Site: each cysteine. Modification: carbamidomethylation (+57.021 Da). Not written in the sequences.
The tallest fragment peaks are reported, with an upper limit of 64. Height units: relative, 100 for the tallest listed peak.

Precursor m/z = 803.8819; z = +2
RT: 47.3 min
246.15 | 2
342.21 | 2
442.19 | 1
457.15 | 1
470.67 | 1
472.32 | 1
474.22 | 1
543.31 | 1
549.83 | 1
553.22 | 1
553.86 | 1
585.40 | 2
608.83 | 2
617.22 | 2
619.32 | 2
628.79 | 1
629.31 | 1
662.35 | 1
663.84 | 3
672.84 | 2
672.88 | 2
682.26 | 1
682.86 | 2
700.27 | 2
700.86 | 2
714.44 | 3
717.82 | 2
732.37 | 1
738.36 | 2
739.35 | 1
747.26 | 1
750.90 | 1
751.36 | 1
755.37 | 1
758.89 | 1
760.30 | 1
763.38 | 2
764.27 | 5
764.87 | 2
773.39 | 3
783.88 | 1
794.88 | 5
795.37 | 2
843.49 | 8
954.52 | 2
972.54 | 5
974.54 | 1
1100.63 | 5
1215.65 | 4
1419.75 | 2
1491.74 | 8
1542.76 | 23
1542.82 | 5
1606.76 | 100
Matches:
1. DM(+15.99)EDKEEELLLAR: 99%
PTMs: oxidation on M2
Molecular formula: C66H111N17O27S
Calculated mass: 1605.7556 Da
Mass error: -4.0 ppm
Explained intensity: 68%
Bond coverage: 10 of 12
Protein: Complement C3-like (LOC113097363, A0A6P6PBH0)
Order taken from the database: A12-R13
Matched peaks: 246.15 (y2+), 342.21 (y3-NH3+), 472.32 (y4+), 585.40 (y5+), 617.22 (b5-H2O+), 663.84 (y11-H2O++), 672.84 (y11++), 714.44 (y6+), 747.26 (b6-NH3+), 764.27 (b6+), 794.88 (parent-H2O++), 795.37 (parent-NH3++), 843.49 (y7+), 954.52 (y8-H2O+), 972.54 (y8+), 1100.63 (y9+), 1215.65 (y10+), 1491.74 (y12+), 1606.76 (parent+)

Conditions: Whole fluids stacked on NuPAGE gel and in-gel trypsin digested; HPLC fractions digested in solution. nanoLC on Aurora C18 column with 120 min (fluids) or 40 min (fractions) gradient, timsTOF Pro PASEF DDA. Digested with trypsin. Tandem mass spectra were obtained on timsTOF Pro.